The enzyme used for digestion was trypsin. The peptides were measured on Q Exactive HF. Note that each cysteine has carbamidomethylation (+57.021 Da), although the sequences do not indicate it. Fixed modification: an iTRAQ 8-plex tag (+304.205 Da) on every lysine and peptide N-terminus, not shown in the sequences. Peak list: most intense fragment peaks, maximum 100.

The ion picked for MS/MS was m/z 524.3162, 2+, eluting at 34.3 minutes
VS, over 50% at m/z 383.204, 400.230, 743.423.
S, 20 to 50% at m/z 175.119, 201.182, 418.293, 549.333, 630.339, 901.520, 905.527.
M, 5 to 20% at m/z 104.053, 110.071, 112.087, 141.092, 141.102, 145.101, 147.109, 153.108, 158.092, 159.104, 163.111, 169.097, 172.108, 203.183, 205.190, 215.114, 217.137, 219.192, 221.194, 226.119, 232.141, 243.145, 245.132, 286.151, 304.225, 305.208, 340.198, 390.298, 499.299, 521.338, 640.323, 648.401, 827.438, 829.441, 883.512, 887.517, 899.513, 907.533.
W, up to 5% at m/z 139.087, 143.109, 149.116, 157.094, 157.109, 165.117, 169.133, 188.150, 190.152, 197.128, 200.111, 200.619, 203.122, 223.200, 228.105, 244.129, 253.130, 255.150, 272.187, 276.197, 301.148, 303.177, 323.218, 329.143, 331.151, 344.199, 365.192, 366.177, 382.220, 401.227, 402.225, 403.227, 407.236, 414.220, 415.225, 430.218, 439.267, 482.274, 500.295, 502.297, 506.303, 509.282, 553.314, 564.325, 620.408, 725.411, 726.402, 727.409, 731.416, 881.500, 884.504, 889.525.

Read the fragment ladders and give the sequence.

The 2+ precursor at m/z 524.3162 corresponds to a neutral mass of 1046.618 Da.

y series, read from the C-terminus, starting from water plus a proton (19.018):
y1 175.119: +156.101 = R
y2 232.141: +57.022 = G
y3 303.177: +71.036 = A
y4 400.230: +97.053 = P
y5 499.299: +99.069 = V
y6 630.339: +131.040 = M
MH+ minus the last y ion: 417.29 = L/I with the terminal +304.21

The b ions, taken from the N-terminus, build up from a proton (1.007):
b1 418.293: +417.286 = L/I with the terminal +304.21
b2 549.333: +131.040 = M
b3 648.401: +99.068 = V

Answer: the peptide is LMVPAGR, with calculated mass 1046.621 Da. The mass differences alone cannot distinguish L from I.

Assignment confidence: firm
Matched peaks: 104.053 imm M, 112.087 imm R-NH3, 157.109 y1-H2O, 158.092 y1-NH3, 175.119 y1, 200.619 y4++, 215.114 y2-NH3, 226.119 int(PAG), 232.141 y2, 286.151 y3-NH3, 303.177 y3, 382.220 y4-H2O, 383.204 y4-NH3, 390.298 a1, 400.230 y4, 418.293 b1, 482.274 y5-NH3, 499.299 y5, 521.338 a2, 549.333 b2, 620.408 a3, 630.339 y6, 648.401 b3